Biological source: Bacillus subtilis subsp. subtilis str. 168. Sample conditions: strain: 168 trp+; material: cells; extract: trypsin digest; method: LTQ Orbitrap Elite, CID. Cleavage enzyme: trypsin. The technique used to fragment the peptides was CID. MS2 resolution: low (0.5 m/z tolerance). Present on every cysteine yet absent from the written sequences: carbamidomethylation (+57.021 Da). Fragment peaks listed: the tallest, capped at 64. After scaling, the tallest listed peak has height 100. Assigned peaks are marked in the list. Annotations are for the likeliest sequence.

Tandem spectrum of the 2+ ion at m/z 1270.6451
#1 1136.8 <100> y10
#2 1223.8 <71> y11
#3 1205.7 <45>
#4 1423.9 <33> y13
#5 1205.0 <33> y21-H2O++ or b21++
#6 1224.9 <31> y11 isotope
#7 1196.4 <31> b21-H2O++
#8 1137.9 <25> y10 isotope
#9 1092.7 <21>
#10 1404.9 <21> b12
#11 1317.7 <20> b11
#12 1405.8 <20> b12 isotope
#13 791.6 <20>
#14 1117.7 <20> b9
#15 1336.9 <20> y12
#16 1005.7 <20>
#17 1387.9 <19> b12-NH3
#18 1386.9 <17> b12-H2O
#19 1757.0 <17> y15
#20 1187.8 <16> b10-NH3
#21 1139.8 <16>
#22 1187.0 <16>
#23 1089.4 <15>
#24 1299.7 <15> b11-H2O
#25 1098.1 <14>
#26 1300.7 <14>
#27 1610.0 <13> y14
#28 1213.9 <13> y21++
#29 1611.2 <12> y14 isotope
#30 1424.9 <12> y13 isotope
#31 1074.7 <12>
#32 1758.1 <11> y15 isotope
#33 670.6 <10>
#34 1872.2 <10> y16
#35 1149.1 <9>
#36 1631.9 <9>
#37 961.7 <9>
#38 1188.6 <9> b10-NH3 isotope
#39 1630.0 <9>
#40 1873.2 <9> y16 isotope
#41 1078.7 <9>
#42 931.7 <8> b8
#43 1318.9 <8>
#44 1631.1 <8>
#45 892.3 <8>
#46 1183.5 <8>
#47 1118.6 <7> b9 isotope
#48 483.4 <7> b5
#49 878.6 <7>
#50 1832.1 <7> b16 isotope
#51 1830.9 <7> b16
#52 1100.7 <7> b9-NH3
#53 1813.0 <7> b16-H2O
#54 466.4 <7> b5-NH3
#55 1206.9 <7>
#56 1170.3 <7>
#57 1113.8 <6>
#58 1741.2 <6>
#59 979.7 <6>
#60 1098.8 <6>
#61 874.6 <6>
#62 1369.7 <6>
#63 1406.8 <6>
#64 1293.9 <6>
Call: NPTAVWDFWSLSPESLHQVTIL
Probability: 99%
Calculated monoisotopic mass: 2539.2747 Da
Bond coverage: 10 of 21
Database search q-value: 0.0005
Source protein: Vegetative catalase (katA, P26901)
Protein positions: 157-178
Cleavage: one end was not made by the enzyme
Stretches of unproven order: P2-V5, P13-L16, H17-L22